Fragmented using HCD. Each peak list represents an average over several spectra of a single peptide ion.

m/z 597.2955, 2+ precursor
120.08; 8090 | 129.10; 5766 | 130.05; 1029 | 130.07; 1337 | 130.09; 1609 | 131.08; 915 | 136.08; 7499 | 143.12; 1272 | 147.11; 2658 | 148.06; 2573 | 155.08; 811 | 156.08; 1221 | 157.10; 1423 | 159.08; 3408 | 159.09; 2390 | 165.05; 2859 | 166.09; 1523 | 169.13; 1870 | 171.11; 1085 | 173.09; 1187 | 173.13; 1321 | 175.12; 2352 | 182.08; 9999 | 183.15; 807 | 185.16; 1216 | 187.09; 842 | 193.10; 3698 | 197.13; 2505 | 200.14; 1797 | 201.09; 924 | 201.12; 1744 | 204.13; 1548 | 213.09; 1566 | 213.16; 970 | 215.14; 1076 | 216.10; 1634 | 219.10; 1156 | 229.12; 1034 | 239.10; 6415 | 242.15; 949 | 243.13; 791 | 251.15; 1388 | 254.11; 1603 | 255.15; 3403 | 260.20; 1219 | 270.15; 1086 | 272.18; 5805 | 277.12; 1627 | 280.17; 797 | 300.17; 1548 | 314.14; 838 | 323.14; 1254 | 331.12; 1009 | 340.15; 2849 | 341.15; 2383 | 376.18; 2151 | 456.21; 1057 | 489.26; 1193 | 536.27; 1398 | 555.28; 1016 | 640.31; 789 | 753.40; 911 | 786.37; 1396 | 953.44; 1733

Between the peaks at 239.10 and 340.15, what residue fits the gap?
They sit 101.05 apart, and that matches threonine (T) (residue mass 101.05).

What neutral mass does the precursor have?
1192.576 Da, i.e. (m/z − 1.00728) × 2.

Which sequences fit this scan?
WLPSSSPVTGY
Assignment confidence: 99%

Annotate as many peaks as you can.
ion	m/z
imm Y	136.08
imm W	159.09
y1	182.08
y2	239.10
a2	272.18
b2	300.17
y3	340.15
internal-PSSSP	456.21
y5	536.27
internal-PSSSPV	555.28
b6-H2O	640.31

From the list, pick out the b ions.
b2.

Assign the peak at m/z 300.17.
Assignment for m/z 300.17: b2, i.e. the first 2 residues (WL), charge 1+.